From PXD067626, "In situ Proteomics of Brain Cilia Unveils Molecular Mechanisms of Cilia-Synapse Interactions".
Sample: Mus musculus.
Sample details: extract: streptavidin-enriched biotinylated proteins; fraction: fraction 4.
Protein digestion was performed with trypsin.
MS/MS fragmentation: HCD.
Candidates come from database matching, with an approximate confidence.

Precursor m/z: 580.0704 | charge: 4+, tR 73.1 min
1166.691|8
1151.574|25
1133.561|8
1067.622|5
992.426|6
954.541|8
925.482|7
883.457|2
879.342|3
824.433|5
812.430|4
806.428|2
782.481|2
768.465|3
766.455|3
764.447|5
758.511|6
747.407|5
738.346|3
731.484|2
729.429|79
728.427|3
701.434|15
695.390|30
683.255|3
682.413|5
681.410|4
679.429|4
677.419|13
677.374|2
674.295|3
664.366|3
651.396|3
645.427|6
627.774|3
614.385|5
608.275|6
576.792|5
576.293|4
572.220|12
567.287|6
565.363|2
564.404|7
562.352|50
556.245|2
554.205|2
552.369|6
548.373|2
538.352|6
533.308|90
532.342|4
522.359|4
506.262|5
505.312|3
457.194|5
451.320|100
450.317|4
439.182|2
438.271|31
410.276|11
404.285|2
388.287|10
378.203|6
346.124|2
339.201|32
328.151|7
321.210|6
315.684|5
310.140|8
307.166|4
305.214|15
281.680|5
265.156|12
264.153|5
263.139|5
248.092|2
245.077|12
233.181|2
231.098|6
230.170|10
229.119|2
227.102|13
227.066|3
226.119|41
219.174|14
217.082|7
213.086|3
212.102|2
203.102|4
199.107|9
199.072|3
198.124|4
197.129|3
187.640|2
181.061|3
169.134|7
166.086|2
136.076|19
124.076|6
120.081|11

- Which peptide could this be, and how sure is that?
  (+304.21)-PMPVPQLVPETEDEK(+304.21)
Confidence: 99%
Other candidates: none

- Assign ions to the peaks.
  int PV-CO (169.134), int PV (197.129), int PQ-CO (198.124), int PE-CO (199.107), int ET-CO (203.102), int ET-H2O (213.086), int ED-CO (217.082), int PQ (226.119), int ED-H2O (227.066), int PE (227.102), int ET (231.098), int ED (245.077), y2-H2O(2+) (281.680), whole tag (305.214), int PET-H2O (310.140), int PET (328.151), int PQL (339.201), int TED (346.124), int VPQL (438.271), y1 (451.320), int PETE (457.194), a2 (505.312), b2 (533.308), y2-H2O (562.352), y7-H2O(2+) (567.287), int PETED (572.220), y7(2+) (576.293), y7(2+) M+1 (576.792), int PQLVPE (664.366), y3-H2O (677.374), y3 (695.390), a4 (701.434), b4 (729.429), y4-H2O (806.428), y4 (824.433), y5 (925.482), b6 (954.541), b7 (1067.622), y7-H2O (1133.561), y7 (1151.574), b8 (1166.691)

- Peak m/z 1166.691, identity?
  Identity of m/z 1166.691: b8 - the first 8 residues (PMPVPQLV), charge 1+.

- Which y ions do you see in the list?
  y1, y3, y4, y5 and y7.